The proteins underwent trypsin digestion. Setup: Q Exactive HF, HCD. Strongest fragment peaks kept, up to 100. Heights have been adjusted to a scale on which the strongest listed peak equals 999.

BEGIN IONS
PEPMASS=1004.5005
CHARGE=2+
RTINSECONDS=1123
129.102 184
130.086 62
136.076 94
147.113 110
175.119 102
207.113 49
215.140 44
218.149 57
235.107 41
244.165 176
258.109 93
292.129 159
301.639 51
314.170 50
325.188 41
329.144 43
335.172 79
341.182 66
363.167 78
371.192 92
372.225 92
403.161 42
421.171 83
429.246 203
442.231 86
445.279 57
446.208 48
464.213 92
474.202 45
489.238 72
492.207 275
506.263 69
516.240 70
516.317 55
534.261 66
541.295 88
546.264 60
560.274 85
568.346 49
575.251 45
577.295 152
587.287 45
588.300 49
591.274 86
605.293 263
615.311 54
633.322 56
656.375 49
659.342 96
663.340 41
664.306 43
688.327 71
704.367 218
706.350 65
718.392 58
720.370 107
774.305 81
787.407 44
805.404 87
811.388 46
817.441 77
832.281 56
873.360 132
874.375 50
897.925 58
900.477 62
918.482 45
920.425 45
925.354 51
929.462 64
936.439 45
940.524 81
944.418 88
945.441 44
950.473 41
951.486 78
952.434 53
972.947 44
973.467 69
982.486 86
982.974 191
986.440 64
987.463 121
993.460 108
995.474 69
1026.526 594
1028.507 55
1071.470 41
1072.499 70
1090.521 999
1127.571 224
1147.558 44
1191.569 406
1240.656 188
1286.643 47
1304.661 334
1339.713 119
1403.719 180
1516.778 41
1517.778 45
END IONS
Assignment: AYGAEIVLTPGSEGM(ox)AGAVAK (prob. 90%)
Modified residues: oxidation on M15; Error: -5.9 ppm; Bonds covered: 16 of 20; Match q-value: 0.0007; Neutral mass: 2006.986 Da
Assignments:
129.102 → y1-H2O
130.086 → y1-NH3
136.076 → imm(Y)
147.113 → y1
207.113 → a2
215.140 → LT internal
218.149 → y2
235.107 → b2
258.109 → GAE internal
292.129 → b3
314.170 → AEI internal
335.172 → a4
363.167 → b4
371.192 → GAEI internal
421.171 → YGAE internal
445.279 → y5
464.213 → a5
474.202 → b5-H2O
492.207 → b5
516.317 → y6
577.295 → a6
587.287 → b6-H2O
605.293 → b6
656.375 → y8-CH4SO
663.340 → y7
704.367 → b7
720.370 → y8
817.441 → b8
900.477 → b9-H2O
918.482 → b9
929.462 → y11-CH4SO
936.439 → y10
993.460 → y11
1026.526 → y12-CH4SO
1072.499 → y12-H2O
1090.521 → y12
1127.571 → y13-CH4SO
1191.569 → y13
1240.656 → y14-CH4SO
1286.643 → y14-H2O
1304.661 → y14
1339.713 → y15-CH4SO
1403.719 → y15
1516.778 → y16
1517.778 → y16 iso1